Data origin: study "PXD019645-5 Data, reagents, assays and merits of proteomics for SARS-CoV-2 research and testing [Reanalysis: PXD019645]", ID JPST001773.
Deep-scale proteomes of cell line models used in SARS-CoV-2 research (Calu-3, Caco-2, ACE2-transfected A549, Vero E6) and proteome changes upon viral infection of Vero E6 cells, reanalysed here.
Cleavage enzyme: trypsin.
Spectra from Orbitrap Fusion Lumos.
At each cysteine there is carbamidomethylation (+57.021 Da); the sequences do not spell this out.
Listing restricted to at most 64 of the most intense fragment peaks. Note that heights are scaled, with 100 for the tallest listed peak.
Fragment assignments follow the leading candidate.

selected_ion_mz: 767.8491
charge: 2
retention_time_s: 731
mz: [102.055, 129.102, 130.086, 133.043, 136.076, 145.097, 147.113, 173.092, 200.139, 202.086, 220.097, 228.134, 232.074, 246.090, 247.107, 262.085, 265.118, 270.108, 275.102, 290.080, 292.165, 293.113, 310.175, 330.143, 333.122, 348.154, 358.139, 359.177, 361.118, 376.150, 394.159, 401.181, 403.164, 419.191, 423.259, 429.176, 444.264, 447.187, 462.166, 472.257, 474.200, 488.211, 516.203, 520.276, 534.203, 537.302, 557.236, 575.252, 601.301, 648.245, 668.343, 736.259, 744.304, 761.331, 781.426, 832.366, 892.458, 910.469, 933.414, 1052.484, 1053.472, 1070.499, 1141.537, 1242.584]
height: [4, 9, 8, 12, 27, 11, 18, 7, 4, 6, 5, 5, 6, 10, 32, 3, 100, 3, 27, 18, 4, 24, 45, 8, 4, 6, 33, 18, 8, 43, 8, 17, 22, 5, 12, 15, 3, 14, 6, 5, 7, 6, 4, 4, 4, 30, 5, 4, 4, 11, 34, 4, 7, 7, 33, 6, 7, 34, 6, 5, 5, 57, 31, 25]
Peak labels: 147.11 = y_1 +K, 310.18 = y_2 +Y, 423.26 = y_3 +I, 537.30 = y_4 +N, 668.34 = y_5 +M, 781.43 = y_6 +L, 910.47 = y_7 +E, 1070.50 = y_8 +C, 1141.54 = y_9 +A, 1242.58 = y_10 +T, 293.11 = b_2 +EY, 394.16 = b_3 +T, 129.10 = y_1-H2O, 130.09 = y_1-NH3, 292.17 = y_2-H2O, 520.28 = y_4-NH3, 892.46 = y_7-H2O, 1052.48 = y_8-H2O, 1053.47 = y_8-NH3, 275.10 = b_2-H2O, 376.15 = b_3-H2O, 447.19 = b_4-H2O, 736.26 = b_6-H2O, 102.06 = a_1, 265.12 = a_2, 145.10 = internal TA-CO, 173.09 = internal TA, 200.14 = internal NI-CO, 228.13 = internal NI, 232.07 = internal AC, 246.09 = internal MN, 262.09 = internal CE-CO, 290.08 = internal CE, 333.12 = internal TAC, 359.18 = internal LMN, 361.12 = internal ACE, 403.16 = internal CEL, 462.17 = internal TACE, 472.26 = internal LMNI, 474.20 = internal ACEL, 534.20 = internal CELM, 133.04 = C(cam) immonium, 136.08 = Y immonium
Top candidate: EYTACELMNIYK
Confidence: 0.99
Runners-up: none
Mods: only the fixed ones | Molecular formula: C67H103N15O22S2 | Calculated mass: 1533.6844 Da | Error: -0.5 ppm | Explained intensity: 80% | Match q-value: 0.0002 | Neutral mass: 1533.684 Da